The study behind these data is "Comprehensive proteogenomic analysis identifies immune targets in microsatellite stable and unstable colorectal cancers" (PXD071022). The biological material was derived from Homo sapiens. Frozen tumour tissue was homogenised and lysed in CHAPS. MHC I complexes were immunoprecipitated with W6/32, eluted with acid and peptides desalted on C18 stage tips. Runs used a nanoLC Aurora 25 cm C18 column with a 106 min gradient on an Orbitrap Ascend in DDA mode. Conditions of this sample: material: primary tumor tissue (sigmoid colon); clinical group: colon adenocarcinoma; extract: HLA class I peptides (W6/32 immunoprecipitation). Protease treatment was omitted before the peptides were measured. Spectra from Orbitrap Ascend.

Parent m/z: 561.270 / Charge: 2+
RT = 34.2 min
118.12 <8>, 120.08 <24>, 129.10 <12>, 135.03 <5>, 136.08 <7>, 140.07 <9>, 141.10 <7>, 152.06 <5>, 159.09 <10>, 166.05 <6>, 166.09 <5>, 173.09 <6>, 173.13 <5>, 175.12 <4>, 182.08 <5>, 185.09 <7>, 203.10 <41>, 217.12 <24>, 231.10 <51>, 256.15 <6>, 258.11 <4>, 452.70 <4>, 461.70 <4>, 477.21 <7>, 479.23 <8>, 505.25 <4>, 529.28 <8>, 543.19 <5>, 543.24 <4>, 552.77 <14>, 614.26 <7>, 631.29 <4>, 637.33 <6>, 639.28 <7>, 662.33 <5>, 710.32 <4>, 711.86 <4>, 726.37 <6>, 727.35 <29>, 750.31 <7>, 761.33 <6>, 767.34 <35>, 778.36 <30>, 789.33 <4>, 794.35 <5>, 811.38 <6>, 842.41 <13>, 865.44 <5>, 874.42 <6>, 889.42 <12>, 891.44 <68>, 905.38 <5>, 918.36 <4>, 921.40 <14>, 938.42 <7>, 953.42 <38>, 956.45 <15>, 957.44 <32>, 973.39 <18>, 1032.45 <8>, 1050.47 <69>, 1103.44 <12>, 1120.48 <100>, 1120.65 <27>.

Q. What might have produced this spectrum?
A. TEINRNNNF
Confidence: confident

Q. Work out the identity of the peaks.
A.
y1 +F: 166.09
y6: 778.36
y7 +I: 891.44
b2 +TE: 231.10
b7: 842.41
b8 +N: 956.45
y6-NH3: 761.33
y7-NH3: 874.42
a2: 203.10
imm(F): 120.08